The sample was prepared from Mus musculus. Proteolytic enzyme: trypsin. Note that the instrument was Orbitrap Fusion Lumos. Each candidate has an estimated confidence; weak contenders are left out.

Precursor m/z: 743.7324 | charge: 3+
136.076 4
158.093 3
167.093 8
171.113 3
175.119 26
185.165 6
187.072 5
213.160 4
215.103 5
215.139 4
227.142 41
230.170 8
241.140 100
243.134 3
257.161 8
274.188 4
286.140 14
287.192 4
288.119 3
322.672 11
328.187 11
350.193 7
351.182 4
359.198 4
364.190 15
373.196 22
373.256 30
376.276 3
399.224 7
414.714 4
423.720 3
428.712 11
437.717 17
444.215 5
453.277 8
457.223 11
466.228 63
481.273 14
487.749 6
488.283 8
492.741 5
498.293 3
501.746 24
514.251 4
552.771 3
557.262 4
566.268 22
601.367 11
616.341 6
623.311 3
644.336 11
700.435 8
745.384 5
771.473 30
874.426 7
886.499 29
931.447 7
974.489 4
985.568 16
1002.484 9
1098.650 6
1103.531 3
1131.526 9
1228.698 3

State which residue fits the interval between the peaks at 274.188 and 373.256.
Delta = 99.068; match: valine (V) (residue mass 99.068).

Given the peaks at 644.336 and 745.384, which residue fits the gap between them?
With a residue mass of 101.048, threonine (T) matches the gap of 101.048.

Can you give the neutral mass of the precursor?
2228.175 Da = 3 × (m/z − 1.00728).

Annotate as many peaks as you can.
- imm Y, 136.076
- y1-NH3, 158.093
- int AV, 171.113
- y1, 175.119
- int LV-CO, 185.165
- int EG, 187.072
- int LV, 213.160
- int VD, 215.103
- int EL-CO, 215.139
- intact tag, 230.170
- b2++, 241.140
- int EL, 243.134
- y2-NH3, 257.161
- y2, 274.188
- int VDA, 286.140
- b1, 287.192
- int TEG, 288.119
- b3++, 322.672
- int LVD, 328.187
- b4-H2O++, 364.190
- b4++, 373.196
- y3, 373.256
- int LVDA, 399.224
- b5-H2O++, 428.712
- b5++, 437.717
- a2, 453.277
- b6-H2O++, 457.223
- b6++, 466.228
- b2, 481.273
- y4, 488.283
- b7-H2O++, 492.741
- b7++, 501.746
- b8-H2O++, 557.262
- b8++, 566.268
- y5, 601.367
- a3, 616.341
- b3, 644.336
- y6, 700.435
- b4, 745.384
- y7, 771.473
- b5, 874.426
- y8, 886.499
- b6, 931.447
- a7, 974.489
- y9, 985.568
- b7, 1002.484
- y10, 1098.650
- a8, 1103.531
- b8, 1131.526

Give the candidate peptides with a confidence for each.
[TMT6plex]-GH[Carbamidomethyl]YTEGAELVDAVLDVVR
Match confidence: 90%

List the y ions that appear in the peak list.
y1, y2, y3, y4, y5, y6, y7, y8, y9 and y10.